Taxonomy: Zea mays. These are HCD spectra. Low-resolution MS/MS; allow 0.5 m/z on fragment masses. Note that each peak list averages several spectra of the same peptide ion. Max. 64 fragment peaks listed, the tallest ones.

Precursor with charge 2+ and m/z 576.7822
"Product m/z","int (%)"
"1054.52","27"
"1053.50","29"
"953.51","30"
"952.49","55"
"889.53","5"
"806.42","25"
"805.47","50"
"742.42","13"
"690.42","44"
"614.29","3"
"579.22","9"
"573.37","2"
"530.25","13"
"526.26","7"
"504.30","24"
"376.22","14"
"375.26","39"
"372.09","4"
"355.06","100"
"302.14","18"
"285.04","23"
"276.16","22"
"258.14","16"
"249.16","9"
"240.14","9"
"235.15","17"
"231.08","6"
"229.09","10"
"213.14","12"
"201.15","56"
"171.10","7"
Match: VTFDWEVEK
Certainty: 99%
Competing matches: none
PTMs: none | Formula: C54H77N11O17 | Matched intensity: 58% | Residues whose order the peaks leave open: E8-K9
Annotated peaks: 276.16 [y2], 375.26 [y3], 504.30 [y4], 690.42 [y5], 805.47 [y6], 952.49 [y7], 1053.50 [y8], 201.15 [b2], 258.14 [y2-H2O], 376.22 [y3 iso1], 806.42 [y6 iso1], 953.51 [y7 iso1]